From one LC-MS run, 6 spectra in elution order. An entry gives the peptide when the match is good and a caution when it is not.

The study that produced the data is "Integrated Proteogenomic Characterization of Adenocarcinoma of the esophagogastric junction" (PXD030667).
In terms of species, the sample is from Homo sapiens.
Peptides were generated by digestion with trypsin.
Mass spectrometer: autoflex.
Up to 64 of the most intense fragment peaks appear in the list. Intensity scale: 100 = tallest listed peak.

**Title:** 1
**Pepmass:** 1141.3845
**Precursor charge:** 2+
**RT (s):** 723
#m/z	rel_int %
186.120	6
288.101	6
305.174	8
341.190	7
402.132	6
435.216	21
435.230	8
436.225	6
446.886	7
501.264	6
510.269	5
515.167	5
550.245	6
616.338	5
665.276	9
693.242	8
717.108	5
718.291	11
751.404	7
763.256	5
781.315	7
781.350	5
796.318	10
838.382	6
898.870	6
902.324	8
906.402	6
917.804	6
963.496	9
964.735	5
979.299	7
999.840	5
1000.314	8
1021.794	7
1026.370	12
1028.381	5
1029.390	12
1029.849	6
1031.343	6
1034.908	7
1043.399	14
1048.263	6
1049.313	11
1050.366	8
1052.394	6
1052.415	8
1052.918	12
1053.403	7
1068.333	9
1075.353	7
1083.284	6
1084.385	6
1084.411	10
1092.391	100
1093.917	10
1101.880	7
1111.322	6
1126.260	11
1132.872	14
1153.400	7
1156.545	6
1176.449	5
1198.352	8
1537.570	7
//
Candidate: GKHS(ph)LDS(ph)DEEEDDDDGGSSK (90%)
Chemical formula: C81H126N24O49P2
Organism: Homo sapiens
Residues whose order the peaks leave open: G1-K2, H3-D6, S7-D8, E10-D13, G16-S19
Fragment assignments: y5 = 435.216 | y6 = 550.245 | y7 = 665.276 | y11 = 1153.400 | b2 = 186.120 | b6 = 718.291 | b8 = 1000.314 | b19²⁺ = 1068.333 | y18-H3PO4²⁺ = 999.840 | b3-H2O = 305.174 | b8-H3PO4 = 902.324 | precursor-H3PO4²⁺ = 1092.391 | precursor-NH3²⁺ = 1132.872

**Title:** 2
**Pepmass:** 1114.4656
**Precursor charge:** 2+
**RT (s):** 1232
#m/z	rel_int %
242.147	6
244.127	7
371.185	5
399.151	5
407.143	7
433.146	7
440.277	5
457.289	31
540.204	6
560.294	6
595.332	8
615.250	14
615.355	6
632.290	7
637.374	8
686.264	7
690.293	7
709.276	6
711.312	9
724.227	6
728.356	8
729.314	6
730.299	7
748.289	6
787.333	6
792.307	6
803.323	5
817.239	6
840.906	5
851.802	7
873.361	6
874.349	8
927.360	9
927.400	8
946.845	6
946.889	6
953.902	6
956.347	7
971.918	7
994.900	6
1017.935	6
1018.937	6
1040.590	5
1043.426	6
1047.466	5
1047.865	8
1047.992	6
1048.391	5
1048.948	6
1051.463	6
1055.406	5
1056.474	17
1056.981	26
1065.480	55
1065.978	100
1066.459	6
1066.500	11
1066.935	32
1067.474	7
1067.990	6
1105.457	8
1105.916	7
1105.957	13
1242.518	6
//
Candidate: AVAEEDNGSIGEETDSS(ph)PGRK (75%); else AVAEEDNGSIGEETDS(ph)SPGRK (15%)
Localization is not certain.
Organism: Homo sapiens
Fragment assignments (top candidate): y4 = 457.289 | y6 = 711.312 | y8 = 927.400 | y11 = 1242.518 | b3 = 242.147 | b6 = 615.250 | b7 = 729.314 | b9 = 873.361 | y7-H3PO4 = 728.356 | precursor-H3PO4²⁺ = 1065.480 | precursor-H2O²⁺ = 1105.457 | precursor-NH3²⁺ = 1105.957 | precursor-H3PO4²⁺ iso1 = 1065.978

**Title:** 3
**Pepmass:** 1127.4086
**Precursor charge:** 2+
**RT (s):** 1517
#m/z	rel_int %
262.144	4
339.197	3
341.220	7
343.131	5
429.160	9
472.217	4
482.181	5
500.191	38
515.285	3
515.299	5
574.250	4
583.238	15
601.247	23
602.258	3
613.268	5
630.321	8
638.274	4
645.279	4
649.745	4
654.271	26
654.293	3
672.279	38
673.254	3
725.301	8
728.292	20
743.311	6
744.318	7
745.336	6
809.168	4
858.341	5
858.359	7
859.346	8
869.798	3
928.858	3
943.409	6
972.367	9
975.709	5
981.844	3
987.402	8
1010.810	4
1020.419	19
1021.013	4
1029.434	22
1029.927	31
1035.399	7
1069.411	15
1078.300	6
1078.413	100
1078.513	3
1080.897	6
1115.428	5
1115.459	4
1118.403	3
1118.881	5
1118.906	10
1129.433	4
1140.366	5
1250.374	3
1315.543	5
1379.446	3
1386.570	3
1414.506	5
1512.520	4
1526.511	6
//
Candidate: SPDEATAADQES(ph)EDDLSAS(ph)R (50%); else SPDEATAADQES(ph)EDDLS(ph)ASR (45%)
Localization is not certain.
Organism: Homo sapiens
Fragment assignments (top candidate): y5 = 613.268 | y6 = 728.292 | y8 = 972.367 | b4 = 429.160 | b5 = 500.191 | b6 = 601.247 | b7 = 672.279 | b8 = 743.311 | b9 = 858.341 | b11 = 1115.459 | b14 = 1526.511 | y5-H3PO4 = 515.299 | y6-H3PO4 = 630.321 | y7-H3PO4 = 745.336 | y10-H2O = 1250.374 | y11-NH3 = 1379.446 | y11-H3PO4²⁺ = 649.745 | y17-H3PO4²⁺ = 928.858 | b5-H2O = 482.181 | b6-H2O = 583.238 | b7-H2O = 654.271 | b8-H2O = 725.301 | precursor-H3PO4²⁺ = 1078.413 | precursor-H2O²⁺ = 1118.403 | precursor-NH3²⁺ = 1118.906

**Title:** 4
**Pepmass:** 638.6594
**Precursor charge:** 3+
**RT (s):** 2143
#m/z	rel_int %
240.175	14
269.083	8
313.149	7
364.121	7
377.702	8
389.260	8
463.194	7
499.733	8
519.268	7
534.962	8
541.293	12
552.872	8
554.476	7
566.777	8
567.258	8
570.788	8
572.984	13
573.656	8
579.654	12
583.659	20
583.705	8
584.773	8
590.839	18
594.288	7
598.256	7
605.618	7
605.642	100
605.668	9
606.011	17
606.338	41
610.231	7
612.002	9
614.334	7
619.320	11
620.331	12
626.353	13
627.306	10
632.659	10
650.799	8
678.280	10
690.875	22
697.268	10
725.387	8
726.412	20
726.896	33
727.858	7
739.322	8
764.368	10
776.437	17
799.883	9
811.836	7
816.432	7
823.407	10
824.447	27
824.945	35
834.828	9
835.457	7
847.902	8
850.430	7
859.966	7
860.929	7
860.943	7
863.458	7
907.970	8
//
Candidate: VPS(ph)VAEAPQLRPAGTAAAK (90%)
Chemical formula: C80H137N24O28P
Organism: Homo sapiens
Residues whose order the peaks leave open: P2-S3, P8-K19
Fragment assignments: y12²⁺ = 590.839 | y13²⁺ = 626.353 | y14²⁺ = 690.875 | y15²⁺ = 726.412 | y18²⁺ = 907.970 | y18³⁺ = 605.642 | b3 = 364.121 | b4 = 463.194 | y17-H2O²⁺ = 850.430 | b12-H3PO4²⁺ = 614.334 | b18-H3PO4²⁺ = 835.457 | precursor-H3PO4³⁺ = 606.011 | precursor-H2O³⁺ = 632.659

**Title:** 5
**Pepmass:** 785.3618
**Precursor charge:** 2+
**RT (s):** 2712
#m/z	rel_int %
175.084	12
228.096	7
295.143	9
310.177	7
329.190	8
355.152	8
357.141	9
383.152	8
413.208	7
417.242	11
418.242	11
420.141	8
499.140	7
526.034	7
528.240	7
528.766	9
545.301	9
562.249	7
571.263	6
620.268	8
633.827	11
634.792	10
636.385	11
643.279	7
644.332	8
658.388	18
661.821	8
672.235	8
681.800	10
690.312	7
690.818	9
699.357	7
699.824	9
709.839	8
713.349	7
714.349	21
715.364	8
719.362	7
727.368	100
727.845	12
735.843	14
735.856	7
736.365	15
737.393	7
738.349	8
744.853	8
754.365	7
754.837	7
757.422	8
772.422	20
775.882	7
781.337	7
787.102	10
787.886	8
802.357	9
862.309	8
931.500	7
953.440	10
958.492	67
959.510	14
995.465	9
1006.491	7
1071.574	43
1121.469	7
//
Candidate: S(ph)TTELGENLQELR (70%); else ST(ph)TELGENLQELR (20%); else STT(ph)ELGENLQELR (5%)
Localization is not certain.
Organism: Homo sapiens
Fragment assignments (top candidate): y3 = 417.242 | y4 = 545.301 | y5 = 658.388 | y6 = 772.422 | y8 = 958.492 | y9 = 1071.574 | b4 = 499.140 | b6-H3PO4 = 571.263 | precursor-H3PO4²⁺ = 736.365

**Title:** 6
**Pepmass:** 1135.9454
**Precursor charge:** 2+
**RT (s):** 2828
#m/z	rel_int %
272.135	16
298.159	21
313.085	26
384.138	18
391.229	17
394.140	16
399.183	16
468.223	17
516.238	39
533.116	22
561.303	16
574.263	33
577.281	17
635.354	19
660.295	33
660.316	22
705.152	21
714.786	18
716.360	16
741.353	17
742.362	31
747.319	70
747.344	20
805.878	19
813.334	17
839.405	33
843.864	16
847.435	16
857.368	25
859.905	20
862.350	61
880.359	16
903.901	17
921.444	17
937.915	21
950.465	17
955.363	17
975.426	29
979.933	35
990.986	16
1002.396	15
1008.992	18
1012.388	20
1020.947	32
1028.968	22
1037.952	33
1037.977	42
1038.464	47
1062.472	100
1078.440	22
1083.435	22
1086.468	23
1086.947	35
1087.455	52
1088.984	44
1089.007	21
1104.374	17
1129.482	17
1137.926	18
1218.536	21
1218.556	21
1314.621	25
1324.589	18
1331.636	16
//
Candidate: T(ph)VSQQS(ph)FDGVSLDSSGPEDR (60%); else TVS(ph)QQS(ph)FDGVSLDSSGPEDR (20%); else T(ph)VS(ph)QQSFDGVSLDSSGPEDR (10%)
Localization is not certain.
Organism: Homo sapiens
Fragment assignments (top candidate): y4 = 516.238 | y6 = 660.295 | y7 = 747.319 | y8 = 862.350 | y9 = 975.426 | y10 = 1062.472 | y12 = 1218.556 | y2-H2O = 272.135 | b8-H3PO4 = 955.363 | b9-H3PO4 = 1012.388 | precursor-H3PO4²⁺ = 1086.947 | precursor-H3PO4²⁺ iso1 = 1087.455